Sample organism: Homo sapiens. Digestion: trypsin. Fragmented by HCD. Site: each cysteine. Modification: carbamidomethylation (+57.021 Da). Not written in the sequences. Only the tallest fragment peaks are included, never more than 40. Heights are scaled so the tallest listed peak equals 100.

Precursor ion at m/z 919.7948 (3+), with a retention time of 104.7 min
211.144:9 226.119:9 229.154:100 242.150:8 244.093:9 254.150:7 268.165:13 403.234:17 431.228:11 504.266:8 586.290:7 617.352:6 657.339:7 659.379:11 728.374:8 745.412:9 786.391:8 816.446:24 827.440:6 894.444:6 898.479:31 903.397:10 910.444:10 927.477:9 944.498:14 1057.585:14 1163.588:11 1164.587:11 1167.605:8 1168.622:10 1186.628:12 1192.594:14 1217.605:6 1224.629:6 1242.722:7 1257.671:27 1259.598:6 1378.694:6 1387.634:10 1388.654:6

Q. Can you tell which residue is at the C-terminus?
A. K, lysine.

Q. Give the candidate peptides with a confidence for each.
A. (carb)-KLDGETTDLQDQIAELQAQIDELK
Confidence in the match: 99%
Close rivals: none in contention

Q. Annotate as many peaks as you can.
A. 1257.671 y11, 816.446 y7, 944.498 y8, 1057.585 y9, 268.165 b2-NH3, 1186.628 y10, 1168.622 y10-H2O, 1387.634 b12, 903.397 b8, 745.412 y6, 927.477 y8-NH3, 728.374 y6-NH3, 504.266 y4, 786.391 b14++, 586.290 b5, 617.352 y5, 1259.598 b11

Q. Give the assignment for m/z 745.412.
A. The ion at m/z 745.412 is y6, corresponding to the last 6 residues (QIDELK), charge 1+.

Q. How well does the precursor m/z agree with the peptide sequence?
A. The error is -3.3 ppm relative to the theoretical m/z of 919.7978.

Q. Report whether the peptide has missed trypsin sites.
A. Yes, 1: after K1.

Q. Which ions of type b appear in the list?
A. b5, b8, b11, b12 and b14.